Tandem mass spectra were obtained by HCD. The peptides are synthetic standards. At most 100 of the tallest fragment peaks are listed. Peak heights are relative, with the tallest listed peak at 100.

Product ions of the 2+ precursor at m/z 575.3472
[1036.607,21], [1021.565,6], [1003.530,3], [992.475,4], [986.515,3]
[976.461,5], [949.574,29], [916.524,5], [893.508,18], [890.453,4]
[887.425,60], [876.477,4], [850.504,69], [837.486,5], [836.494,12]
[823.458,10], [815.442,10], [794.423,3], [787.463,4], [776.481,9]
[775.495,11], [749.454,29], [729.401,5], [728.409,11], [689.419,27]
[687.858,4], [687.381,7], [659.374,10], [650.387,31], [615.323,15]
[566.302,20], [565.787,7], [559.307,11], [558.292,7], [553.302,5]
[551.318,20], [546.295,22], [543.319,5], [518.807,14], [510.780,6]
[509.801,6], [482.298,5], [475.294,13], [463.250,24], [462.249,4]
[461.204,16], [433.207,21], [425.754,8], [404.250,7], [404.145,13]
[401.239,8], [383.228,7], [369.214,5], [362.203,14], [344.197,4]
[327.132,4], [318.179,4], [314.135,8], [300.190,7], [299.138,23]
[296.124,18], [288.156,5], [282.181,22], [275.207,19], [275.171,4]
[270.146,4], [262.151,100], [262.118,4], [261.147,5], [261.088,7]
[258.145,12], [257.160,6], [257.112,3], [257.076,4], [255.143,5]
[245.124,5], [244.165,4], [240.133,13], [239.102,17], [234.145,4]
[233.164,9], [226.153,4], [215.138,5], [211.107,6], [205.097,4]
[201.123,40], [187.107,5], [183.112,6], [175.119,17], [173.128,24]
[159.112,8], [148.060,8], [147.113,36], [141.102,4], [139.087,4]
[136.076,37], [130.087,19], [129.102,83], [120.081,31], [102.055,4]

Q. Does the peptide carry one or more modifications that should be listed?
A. No.

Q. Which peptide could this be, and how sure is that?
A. LSVTVVFEKK
Probability: 0.99
Runners-up: none

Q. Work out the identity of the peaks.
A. 147.113 is y1, 275.207 is y2, 404.250 is y3, 551.318 is y4, 650.387 is y5, 749.454 is y6, 850.504 is y7, 425.754 is y7++, 949.574 is y8, 475.294 is y8++, 1036.607 is y9, 518.807 is y9++, 201.123 is b2, 300.190 is b3, 401.239 is b4, 129.102 is y1-H2O, 130.087 is y1-NH3, 509.801 is y9-H2O++, 183.112 is b2-H2O, 282.181 is b3-H2O, 383.228 is b4-H2O, 482.298 is b5-H2O, 173.128 is a2, 270.146 is internal SVT-H2O, 288.156 is internal SVT, 102.055 is E immonium, 120.081 is F immonium

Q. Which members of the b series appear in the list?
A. b2, b3 and b4.

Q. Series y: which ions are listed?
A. y1, y2, y3, y4, y5, y6, y7, y8 and y9.

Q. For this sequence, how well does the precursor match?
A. With a calculated m/z of 575.3475, the error comes to -0.6 ppm.

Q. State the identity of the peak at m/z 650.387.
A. Identity of m/z 650.387: y5 - the last 5 residues (VFEKK), charge 1+.